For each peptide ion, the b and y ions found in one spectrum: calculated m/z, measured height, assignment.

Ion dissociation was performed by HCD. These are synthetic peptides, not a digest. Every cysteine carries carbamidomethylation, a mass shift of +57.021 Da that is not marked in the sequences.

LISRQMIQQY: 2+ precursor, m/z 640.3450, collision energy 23
182.081 137 [y1]
227.175 154 [b2]
310.140 399 [y2]
314.207 11 [b3]
365.207 25 [b6^2]
421.749 47 [b7^2]
438.198 207 [y3]
470.309 50 [b4]
485.779 257 [b8^2]
549.808 479 [b9^2]
551.282 52 [y4]
583.803 9 [y9^2]
598.367 62 [b5]
682.323 13 [y5]
729.408 288 [b6]
810.381 13 [y6]
842.492 1000 [b7]
966.483 16 [y7]
970.550 914 [b8]
1053.515 266 [y8]
1098.609 88 [b9]
1166.599 13 [y9]

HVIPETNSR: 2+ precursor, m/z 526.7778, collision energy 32
175.119 17 [y1]
237.135 688 [b2]
262.151 6 [y2]
350.219 260 [b3]
352.172 40 [y6^2]
376.194 6 [y3]
408.714 5 [y7^2]
477.242 72 [y4]
576.314 6 [b5]
606.284 20 [y5]
703.337 1000 [y6]
816.421 875 [y7]
915.489 227 [y8]

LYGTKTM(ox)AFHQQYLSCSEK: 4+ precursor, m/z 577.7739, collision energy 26
147.113 40 [y1]
277.155 73 [b2]
610.250 76 [y5]
625.291 75 [y15^3]
640.290 40 [y10^2]
677.980 843 [y17^3]
678.313 1000 [b17^3]
711.845 13 [b12^2]
713.825 22 [y11^2]
723.334 59 [y6]
732.335 562 [y18^3]
749.343 207 [y12^2]
873.385 85 [y14^2]
886.398 45 [y7]
1014.456 20 [y8]

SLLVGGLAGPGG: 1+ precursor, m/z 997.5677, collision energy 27
201.123 85 [b2]
230.114 720 [y3]
287.135 642 [y4]
314.207 496 [b3]
358.172 431 [y5]
413.276 278 [b4]
470.297 129 [b5]
471.256 302 [y6]
527.319 609 [b6]
528.278 314 [y7]
585.299 909 [y8]
640.403 930 [b7]
684.367 445 [y9]
711.440 1000 [b8]
768.461 904 [b9]
797.452 242 [y10]
865.514 52 [b10]
922.536 134 [b11]